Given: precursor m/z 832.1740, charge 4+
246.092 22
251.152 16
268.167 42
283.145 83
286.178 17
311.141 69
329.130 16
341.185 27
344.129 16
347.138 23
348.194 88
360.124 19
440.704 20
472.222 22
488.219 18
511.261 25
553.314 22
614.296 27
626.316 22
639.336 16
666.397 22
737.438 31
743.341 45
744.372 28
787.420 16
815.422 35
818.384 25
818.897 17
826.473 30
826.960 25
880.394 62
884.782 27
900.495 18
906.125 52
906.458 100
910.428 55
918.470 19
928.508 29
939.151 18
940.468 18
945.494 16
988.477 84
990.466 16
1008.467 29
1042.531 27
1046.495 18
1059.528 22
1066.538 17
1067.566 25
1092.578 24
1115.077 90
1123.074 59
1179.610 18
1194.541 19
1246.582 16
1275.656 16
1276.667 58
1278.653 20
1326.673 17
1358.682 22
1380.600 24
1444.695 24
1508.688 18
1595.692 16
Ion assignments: y4 553.314; y5 666.397; y6 737.438; y15++ 826.473; y19++ 1066.538; y20++ 1115.077; y24++ 1358.682; y24+++ 906.125; y25+++ 939.151; y27+++ 1042.531; b3 348.194; b4 511.261; int PDM[Oxidation] 360.124; int PDM[Oxidation]K 488.219; y24+++ iso1 906.458
Call: SIFYVPDM[Oxidation]KPSMFDVSRELGSSVALYSRK
How sure: tentative
Alternatives: SIFYVPDMKPSM[Oxidation]FDVSRELGSSVALYSRK (doubtful)
From protein: Heat shock protein 75 kDa, mitochondrial (TRAP1, Q12931)
Location: 341-369
Precursor neutral mass: 3324.667 Da

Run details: Taxon: Homo sapiens. Recorded for this sample: strain: HEK293T; material: mitochondrial lysate pull-down; treatment: bait: TRAP1 wild type. The protease used was trypsin. The fragmentation method was HCD, and the measurements were made on Q Exactive.